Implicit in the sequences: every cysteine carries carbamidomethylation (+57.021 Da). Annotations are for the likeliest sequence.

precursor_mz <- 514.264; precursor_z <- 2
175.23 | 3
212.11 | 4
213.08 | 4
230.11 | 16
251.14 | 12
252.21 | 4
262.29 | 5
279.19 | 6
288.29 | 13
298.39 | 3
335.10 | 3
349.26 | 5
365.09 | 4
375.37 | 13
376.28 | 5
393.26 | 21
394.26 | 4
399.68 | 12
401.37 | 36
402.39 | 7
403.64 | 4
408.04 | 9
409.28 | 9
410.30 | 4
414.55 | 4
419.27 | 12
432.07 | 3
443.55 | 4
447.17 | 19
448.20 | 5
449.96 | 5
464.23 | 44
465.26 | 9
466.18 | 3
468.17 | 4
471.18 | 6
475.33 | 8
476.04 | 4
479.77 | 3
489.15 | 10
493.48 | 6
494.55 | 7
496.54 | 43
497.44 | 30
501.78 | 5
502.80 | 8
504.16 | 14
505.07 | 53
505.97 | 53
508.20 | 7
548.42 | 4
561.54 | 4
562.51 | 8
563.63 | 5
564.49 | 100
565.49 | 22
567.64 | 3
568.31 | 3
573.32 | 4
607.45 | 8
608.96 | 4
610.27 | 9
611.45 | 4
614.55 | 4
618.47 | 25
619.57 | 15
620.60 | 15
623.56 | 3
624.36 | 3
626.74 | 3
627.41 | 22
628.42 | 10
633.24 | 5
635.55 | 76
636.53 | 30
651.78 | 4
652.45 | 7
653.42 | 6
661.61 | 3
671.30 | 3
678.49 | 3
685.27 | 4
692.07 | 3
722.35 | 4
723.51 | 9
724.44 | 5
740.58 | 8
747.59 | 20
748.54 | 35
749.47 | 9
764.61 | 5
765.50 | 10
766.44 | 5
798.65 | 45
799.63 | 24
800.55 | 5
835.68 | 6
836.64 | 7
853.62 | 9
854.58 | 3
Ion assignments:
175.23	y1+
288.29	y2+
401.37	y3+
564.49	y4+
635.55	y5+
798.65	y6+
230.11	b2+
393.26	b3+
464.23	b4+
627.41	b5+
740.58	b6+
853.62	b7+
618.47	y5-NH3+
212.11	b2-H2O+
375.37	b3-H2O+
447.17	b4-NH3+
610.27	b5-NH3+
722.35	b6-H2O+
723.51	b6-NH3+
505.07	prec-H2O++
394.26	b3+ 13C
402.39	y3+ 13C
448.20	b4-NH3+ 13C
465.26	b4+ 13C
565.49	y4+ 13C
611.45	b5-NH3+ 13C
628.42	b5+ 13C
636.53	y5+ 13C
724.44	b6-NH3+ 13C
799.63	y6+ 13C
854.58	b7+ 13C
Peptide matches:
1. DNYAYLLR, probability 0.99
Modifications: none; Formula: C47H70N12O14; Calculated monoisotopic mass: 1026.5134 Da; Bond coverage: 6 of 7; Order not shown by the fragments: D1-N2

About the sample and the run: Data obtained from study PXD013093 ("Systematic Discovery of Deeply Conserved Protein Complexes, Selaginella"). The specimen is from Selaginella moellendorffii. Digestion protease: trypsin. MS used: Orbitrap Fusion Lumos. The fragment scans are low resolution (about ±0.5 m/z).